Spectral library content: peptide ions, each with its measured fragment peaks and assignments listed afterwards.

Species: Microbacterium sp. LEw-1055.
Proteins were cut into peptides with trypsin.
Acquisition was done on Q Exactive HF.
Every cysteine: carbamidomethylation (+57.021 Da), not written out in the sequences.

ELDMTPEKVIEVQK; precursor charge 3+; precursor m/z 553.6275
```text
(129.066,14)
(129.102,100) = y1-H2O
(130.086,27) = y1-NH3
(141.066,10)
(147.113,43) = y1
(171.076,27)
(171.112,8)
(197.128,100)
(199.107,30)
(213.619,8)
(213.639,10)
(215.138,62) = a2
(219.079,43)
(225.123,37) = b2-H2O
(227.102,40)
(228.133,10)
(240.134,15)
(243.135,11) = b2
(247.074,30)
(257.161,9) = y2-H2O
(258.144,41) = y2-NH3
(275.169,12) = y2
(340.150,30) = b3-H2O
(355.196,27) = internal PEK
(374.237,9) = y3
(395.193,10)
(454.264,11) = internal PEKV
(503.278,13) = y4
(584.426,9)
(616.370,15) = y5
(696.393,11) = internal PEKVIE
(715.438,13) = y6
(843.522,16) = y7
(1069.605,11) = y9
```
Match confidence: confident

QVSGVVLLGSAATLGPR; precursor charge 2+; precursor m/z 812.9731
```text
(138.092,9)
(155.118,7)
(175.119,8) = y1
(182.129,21)
(183.113,50)
(200.139,55) = a2
(211.107,7) = b2-NH3
(216.134,8)
(228.133,20) = b2
(244.129,11) = internal VSG
(282.181,7)
(329.191,6) = y3
(337.151,6)
(343.196,12) = internal VSGV
(354.177,11) = b4-H2O
(355.162,26) = b4-NH3
(372.187,7) = b4
(425.250,10) = y4-NH3
(426.234,29)
(442.273,7) = y4
(443.265,8)
(453.244,9) = b5-H2O
(454.231,30) = b5-NH3
(471.258,10) = b5
(553.300,8) = b6-NH3
(772.432,18) = y8
(829.451,100) = y9
(942.538,66) = y10
(1055.616,50) = y11
(1154.685,51) = y12
(1397.796,32) = y15
```
Match confidence: confident